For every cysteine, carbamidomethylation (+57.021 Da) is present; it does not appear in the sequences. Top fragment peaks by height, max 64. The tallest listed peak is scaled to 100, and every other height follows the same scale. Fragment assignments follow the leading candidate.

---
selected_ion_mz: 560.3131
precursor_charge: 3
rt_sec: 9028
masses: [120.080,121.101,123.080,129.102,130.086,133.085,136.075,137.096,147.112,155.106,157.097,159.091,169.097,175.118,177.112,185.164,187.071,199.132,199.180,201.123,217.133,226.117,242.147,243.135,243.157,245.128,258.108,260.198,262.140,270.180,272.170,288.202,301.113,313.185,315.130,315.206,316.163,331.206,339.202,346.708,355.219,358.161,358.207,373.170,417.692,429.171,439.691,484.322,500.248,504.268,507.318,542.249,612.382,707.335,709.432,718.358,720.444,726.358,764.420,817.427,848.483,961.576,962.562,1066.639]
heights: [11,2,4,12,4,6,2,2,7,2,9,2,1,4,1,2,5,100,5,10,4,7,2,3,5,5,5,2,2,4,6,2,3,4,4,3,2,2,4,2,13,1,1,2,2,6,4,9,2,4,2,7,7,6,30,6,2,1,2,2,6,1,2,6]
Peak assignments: 120.080 immonium F, 175.118 y1, 272.170 y2, 301.113 b3, 313.185 int. QLA, 315.130 int. GEQ, 316.163 int. APF, 339.202 int. LPQ, 346.708 y6-NH3^2, 355.219 y6^2, 429.171 b4, 484.322 y4, 542.249 b5, 612.382 y5, 709.432 y6, 1066.639 y9
Top candidate: [Carbamyl]-AGEQLAPFLPQLVPR, 99%
Chemical formula: C77H123N21O21 | Calculated mass: 1677.9202 Da | Mass error: -1.6 ppm | Matched intensity: 31% | Cleavages seen: 9 of 14 | Protein's organism: Homo sapiens | Precursor neutral mass: 1677.917 Da | Order taken from the database: A1-E3, P7-L9, L12-V13

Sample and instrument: Derived from Homo sapiens. The protease here was trypsin. Fragmentation was done with HCD.